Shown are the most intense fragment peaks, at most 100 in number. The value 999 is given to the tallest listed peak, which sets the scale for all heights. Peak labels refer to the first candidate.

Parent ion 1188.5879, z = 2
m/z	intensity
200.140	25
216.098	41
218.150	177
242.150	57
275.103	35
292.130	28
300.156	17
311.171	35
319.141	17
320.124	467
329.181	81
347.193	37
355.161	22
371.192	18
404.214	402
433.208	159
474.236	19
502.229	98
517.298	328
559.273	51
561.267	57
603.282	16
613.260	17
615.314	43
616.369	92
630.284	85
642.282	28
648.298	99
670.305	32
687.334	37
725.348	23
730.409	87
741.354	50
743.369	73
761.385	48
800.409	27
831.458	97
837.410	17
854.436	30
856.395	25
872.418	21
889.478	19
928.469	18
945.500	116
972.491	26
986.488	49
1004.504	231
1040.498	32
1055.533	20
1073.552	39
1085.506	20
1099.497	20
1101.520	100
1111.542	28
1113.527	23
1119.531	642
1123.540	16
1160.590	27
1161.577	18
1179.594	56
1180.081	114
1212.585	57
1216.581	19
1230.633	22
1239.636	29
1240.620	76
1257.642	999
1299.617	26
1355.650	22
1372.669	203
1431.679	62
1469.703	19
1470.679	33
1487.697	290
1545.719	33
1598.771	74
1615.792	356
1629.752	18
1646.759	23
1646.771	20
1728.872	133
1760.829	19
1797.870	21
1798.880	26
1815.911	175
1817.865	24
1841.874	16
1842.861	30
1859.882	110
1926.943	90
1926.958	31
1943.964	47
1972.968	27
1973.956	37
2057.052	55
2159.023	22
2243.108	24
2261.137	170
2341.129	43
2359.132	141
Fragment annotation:
218.150 y2
347.193 y3
404.214 y4
517.298 y5
616.369 y6
730.409 y7
831.458 y8
1161.577 y11
687.334 y13²⁺
319.141 b3
1545.719 b14
1646.771 b15
1760.829 b16
1859.882 b17
1972.968 b18
2159.023 b20
200.140 y2-H2O
329.181 y3-H2O
928.469 y9-H2O
1240.620 y12-H2O
1355.650 y13-H2O
1470.679 y14-H2O
1598.771 y15-H2O
1798.880 y17-H2O
1926.943 y18-H2O
630.284 b6-NH3
743.369 b7-NH3
986.488 b9-NH3
1101.520 b10-NH3
1629.752 b15-NH3
1841.874 b17-H2O
1842.861 b17-NH3
1179.594 precursor-H2O²⁺
1180.081 precursor-NH3²⁺
300.156 internal LGE
371.192 internal LGEA
1973.956 b18 iso1
Candidate: NGFIQSLKDDPSQS(+27.99)TNVLGEAK
Confidence: 35%
Precursor neutral mass: 2375.161 Da

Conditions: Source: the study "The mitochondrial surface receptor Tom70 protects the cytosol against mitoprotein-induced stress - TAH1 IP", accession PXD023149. Source organism: Saccharomyces cerevisiae. The sample: material: cell lysate; extract: GFP-Trap immunoprecipitate. Proteolysis: trypsin. Mass spectrometer used: Q Exactive HF. The peak lists were processed by MaxQuant, which moves fragments of known charge to their 1+ m/z.